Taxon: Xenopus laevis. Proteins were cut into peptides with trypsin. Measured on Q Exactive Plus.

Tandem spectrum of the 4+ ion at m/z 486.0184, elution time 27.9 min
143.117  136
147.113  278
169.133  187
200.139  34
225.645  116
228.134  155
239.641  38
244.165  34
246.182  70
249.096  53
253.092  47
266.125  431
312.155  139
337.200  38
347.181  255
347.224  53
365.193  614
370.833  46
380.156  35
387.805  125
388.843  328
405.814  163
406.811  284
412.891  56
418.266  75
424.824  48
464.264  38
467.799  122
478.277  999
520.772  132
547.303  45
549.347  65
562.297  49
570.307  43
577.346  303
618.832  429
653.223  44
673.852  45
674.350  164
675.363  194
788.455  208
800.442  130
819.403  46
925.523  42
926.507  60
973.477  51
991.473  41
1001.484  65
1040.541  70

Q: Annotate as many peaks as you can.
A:
m/z 147.113: y1
m/z 200.139: QV-CO internal
m/z 228.134: QV internal
m/z 239.641: b4++
m/z 246.182: y2
m/z 249.096: b2-NH3
m/z 253.092: DH internal
m/z 266.125: b2
m/z 312.155: PVD internal
m/z 337.200: a3
m/z 347.181: b3-H2O
m/z 365.193: b3
m/z 412.891: y11+++
m/z 418.266: y4
m/z 478.277: b4
m/z 520.772: y9++
m/z 547.303: y5
m/z 549.347: a5
m/z 562.297: PVDHL internal
m/z 570.307: y10++
m/z 577.346: b5
m/z 618.832: y11++
m/z 673.852: y12-H2O++
m/z 674.350: y12-NH3++
m/z 675.363: y6
m/z 788.455: y7
m/z 1040.541: y9

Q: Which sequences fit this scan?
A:
1. HQVIVQPVDHLQEATVK, very high, 99%

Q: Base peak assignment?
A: m/z 478.277 corresponds to b4, i.e. the first 4 residues (HQVI), charge 1+.

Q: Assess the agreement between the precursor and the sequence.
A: -1.8 ppm, based on a calculated m/z of 486.0193.

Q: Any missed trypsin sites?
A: No, none.